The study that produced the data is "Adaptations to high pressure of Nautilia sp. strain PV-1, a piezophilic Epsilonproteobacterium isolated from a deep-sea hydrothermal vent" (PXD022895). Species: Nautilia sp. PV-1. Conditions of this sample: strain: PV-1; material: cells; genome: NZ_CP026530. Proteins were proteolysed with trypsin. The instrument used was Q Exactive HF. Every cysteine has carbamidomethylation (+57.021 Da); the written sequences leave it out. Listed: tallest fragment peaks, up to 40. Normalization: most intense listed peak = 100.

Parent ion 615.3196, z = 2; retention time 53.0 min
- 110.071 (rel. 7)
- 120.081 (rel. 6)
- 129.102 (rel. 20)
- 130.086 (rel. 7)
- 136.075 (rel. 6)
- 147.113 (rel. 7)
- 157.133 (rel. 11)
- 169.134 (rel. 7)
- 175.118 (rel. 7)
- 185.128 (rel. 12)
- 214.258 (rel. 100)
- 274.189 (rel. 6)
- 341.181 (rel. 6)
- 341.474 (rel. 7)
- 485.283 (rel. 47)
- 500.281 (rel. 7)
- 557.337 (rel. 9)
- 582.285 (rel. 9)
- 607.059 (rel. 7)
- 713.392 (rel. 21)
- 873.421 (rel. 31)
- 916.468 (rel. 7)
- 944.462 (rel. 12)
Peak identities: y(1) +R 175.118, y(2) +V 274.189, y(5) +PGG 485.283, y(7) +VE 713.392, y(8) +C 873.421, y(9) +A 944.462, b(2) +IA 185.128, a(2) 157.133
Peptide candidates:
1. IATACVEPGGVR (prob. 99%)
Matched intensity: 41%; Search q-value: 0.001; From protein: NADH-ubiquinone oxidoreductase (NAMH_1421, B9L625); Residues: 322-333; Observed mass: 1228.625 Da